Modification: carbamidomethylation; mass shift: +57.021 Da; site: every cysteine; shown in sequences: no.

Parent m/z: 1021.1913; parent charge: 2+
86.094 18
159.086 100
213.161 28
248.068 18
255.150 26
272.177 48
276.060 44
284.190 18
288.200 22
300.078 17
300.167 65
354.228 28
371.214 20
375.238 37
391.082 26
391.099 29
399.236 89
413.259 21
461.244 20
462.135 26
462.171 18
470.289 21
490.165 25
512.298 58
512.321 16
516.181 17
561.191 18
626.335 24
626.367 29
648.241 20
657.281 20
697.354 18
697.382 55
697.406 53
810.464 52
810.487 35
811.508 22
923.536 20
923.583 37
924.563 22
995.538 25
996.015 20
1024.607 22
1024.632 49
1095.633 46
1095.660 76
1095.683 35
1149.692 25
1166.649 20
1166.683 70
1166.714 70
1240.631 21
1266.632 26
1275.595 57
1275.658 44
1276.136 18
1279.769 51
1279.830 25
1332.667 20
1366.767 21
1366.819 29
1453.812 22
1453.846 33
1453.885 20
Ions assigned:
m/z 86.094: imm(L/I)
m/z 697.406: y6+
m/z 810.487: y7+
m/z 923.583: y8+
Assignment: TLGLPALLLLLLLRPPATR (toss-up, 60%)
Precursor neutral mass: 2040.368 Da

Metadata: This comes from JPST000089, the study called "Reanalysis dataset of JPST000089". The origin of the sample is Homo sapiens. Conditions of this sample: strain: TIG-120; material: dermal fibroblast cells. Proteolysis: trypsin. Instrument for these spectra: TripleTOF 5600.